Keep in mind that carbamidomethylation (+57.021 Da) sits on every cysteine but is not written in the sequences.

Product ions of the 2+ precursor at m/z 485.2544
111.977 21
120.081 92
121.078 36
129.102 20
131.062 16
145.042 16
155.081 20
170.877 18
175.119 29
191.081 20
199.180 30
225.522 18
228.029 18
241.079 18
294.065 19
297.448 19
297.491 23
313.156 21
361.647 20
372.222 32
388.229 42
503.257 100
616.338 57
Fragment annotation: y1 +R at 175.119, y3 +NV at 388.229, y4 +D at 503.257, y5 +I at 616.338, b2 +[Gln->pyro-Glu]-QE at 241.079
Sequence: [Gln->pyro-Glu]-QELIDNVR, firm
Mods: cyclisation to pyroglutamate on the N-terminus
Formula: C41H68N12O15
Monoisotopic mass: 968.4927 Da
Precursor error: +1.6 ppm
Matched intensity: 35%
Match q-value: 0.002
Observed mass: 968.494 Da
Order taken from the database: Q1-E2, N6-V7

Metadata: Biological source: Physcomitrium patens. Sample details: material: protonema; treatment: high light; time: 1 h; mixed genotypes: wild type background (plastid roGFP2 sensor line) and gr1 knockout. Digestion was done with trypsin. The instrument was Q Exactive, and the fragmentation method was HCD.